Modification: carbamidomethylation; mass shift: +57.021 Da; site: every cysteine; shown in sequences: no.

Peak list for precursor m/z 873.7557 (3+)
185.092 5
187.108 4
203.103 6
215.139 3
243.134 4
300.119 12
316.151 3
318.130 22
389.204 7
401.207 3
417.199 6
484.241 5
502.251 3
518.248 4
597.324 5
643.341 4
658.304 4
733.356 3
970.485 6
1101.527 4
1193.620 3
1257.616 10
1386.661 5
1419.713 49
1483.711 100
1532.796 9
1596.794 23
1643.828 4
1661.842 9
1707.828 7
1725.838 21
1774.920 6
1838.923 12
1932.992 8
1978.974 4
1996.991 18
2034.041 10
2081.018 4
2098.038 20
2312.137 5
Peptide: no peptide assigned
Measured neutral mass: 2618.245 Da

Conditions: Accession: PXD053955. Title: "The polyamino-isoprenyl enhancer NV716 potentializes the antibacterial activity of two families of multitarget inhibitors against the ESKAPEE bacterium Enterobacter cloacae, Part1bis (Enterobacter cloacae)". Organism(s): Enterobacter cloacae. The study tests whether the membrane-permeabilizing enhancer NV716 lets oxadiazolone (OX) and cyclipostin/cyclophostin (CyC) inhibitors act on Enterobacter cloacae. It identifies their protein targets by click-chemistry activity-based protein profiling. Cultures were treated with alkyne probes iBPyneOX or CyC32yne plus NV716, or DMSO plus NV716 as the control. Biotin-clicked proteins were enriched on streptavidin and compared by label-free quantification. Conditions of this sample: strain: ATCC 23355; material: cell lysate; extract: streptavidin enrichment of click-labelled proteins. Protease used: trypsin. For these measurements the instrument was Q Exactive Plus. Peaks come from MaxQuant's processed lists, in which most multiply charged fragments are given as 1+.